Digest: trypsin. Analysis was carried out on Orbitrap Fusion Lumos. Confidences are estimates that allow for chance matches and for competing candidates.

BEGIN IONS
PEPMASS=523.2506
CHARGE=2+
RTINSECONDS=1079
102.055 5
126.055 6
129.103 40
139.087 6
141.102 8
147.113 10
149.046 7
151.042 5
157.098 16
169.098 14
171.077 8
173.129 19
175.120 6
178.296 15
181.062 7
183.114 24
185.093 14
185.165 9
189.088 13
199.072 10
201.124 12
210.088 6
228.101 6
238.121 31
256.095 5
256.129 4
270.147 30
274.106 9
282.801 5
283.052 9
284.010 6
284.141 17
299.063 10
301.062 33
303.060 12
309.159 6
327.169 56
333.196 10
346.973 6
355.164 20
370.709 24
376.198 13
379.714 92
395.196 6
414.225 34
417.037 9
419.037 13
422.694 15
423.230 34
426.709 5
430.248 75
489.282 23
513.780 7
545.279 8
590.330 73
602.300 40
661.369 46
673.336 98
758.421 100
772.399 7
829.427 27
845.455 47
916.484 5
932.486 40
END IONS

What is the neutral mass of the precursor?
1044.487 Da, obtained as 2 × (m/z − 1.00728).

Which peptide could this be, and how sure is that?
ESGVAGDPWK 0.99

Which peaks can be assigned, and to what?
147.113,y1 +K
333.196,y2 +W
430.248,y3 +P
545.279,y4 +D
602.300,y5 +G
673.336,y6 +A
772.399,y7 +V
829.427,y8 +G
274.106,b3 +ESG
129.103,y1-H2O
199.072,b2-H2O
256.095,b3-H2O
355.164,b4-H2O
102.055,a1
189.088,a2
Another precursor seems to contribute: LSSPATLNSR [z=2] - y1 175.120, b2 201.124, y3 376.198, y4 489.282, y5 590.330, y6 661.369, y7 758.421, y8 845.455, y9 932.486